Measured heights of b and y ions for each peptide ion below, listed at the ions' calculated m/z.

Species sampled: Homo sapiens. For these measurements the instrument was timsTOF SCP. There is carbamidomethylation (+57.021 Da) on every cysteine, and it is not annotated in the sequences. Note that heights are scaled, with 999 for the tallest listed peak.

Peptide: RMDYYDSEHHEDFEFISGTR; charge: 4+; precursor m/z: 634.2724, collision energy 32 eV
333.188 164 y3
403.176 198 b3
420.220 999 y4
533.304 247 y5
566.239 194 b4
599.235 215 b9++
680.373 111 y6
732.286 226 b11++
789.799 179 b12++
802.360 111 y13++
809.415 179 y7
844.329 128 b6
863.334 107 b13++
927.855 469 b14++
1001.389 164 b15++

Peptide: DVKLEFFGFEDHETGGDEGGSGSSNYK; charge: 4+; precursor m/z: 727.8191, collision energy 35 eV
310.176 580 y2
371.672 363 y7++
400.183 824 y8++
456.282 824 b4
511.251 517 y4
598.283 524 y5
655.305 999 y6
732.393 580 b6
742.337 629 y7
797.365 419 b13++
799.358 587 y8
856.380 615 y9
876.399 636 b15++
879.461 440 b7
904.910 636 b16++
936.483 538 b8
962.423 545 b17++
1026.945 545 b18++

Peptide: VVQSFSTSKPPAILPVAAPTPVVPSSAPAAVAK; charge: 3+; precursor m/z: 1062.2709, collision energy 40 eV
414.235 434 b4
556.345 320 y6
597.348 325 y13++
671.872 269 b13++
696.398 683 y15++
714.414 448 y8
728.414 565 b14++
767.435 391 y17++
861.993 462 b17++
865.496 415 y19++
897.512 424 b18++
898.499 999 y10
964.510 349 b9
1144.157 283 b23++
1193.689 203 y13
1294.737 42 y14
1391.789 306 y15

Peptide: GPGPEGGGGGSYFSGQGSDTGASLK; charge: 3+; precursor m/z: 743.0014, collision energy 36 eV
309.156 768 b4
438.198 546 b5
475.287 943 y5
576.335 555 y6
691.362 351 y7
835.416 92 y9
973.401 999 b12
1020.496 592 y11